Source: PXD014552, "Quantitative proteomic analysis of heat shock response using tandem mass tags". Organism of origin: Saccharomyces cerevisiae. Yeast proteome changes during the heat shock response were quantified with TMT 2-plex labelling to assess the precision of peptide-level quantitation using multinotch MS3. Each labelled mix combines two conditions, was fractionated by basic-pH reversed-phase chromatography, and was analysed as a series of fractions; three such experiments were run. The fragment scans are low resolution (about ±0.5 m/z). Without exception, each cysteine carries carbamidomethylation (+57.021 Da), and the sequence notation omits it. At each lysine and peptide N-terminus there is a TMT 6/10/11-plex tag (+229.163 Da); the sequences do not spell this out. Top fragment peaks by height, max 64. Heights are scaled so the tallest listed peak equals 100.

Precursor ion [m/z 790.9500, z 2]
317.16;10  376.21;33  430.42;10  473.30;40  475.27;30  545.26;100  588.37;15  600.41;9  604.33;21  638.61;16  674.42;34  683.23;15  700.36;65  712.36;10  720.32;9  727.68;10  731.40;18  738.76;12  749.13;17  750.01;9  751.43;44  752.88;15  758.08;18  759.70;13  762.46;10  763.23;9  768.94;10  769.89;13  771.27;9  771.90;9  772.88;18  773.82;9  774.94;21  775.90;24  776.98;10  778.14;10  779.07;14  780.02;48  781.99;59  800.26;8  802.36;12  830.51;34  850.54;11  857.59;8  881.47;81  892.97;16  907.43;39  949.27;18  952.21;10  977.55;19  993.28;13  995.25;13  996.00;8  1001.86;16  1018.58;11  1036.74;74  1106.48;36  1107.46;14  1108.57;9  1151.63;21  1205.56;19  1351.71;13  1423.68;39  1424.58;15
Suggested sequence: SRNIT(ph)VQPK
Confidence: 0.35
Lower-ranked matches: S(ph)RNITVQPK (confidence 0.35)
The peaks do not settle the modification site.
Precursor neutral mass: 1579.885 Da
Marked peaks, taking the likeliest candidate: y5 (881.47), y4 or b4 (700.36), precursor-H2O 2+ (781.99), y2 or b2 (473.30), y1 (376.21), b8 (1205.56), b1 (317.16), y7 or b7 (1108.57)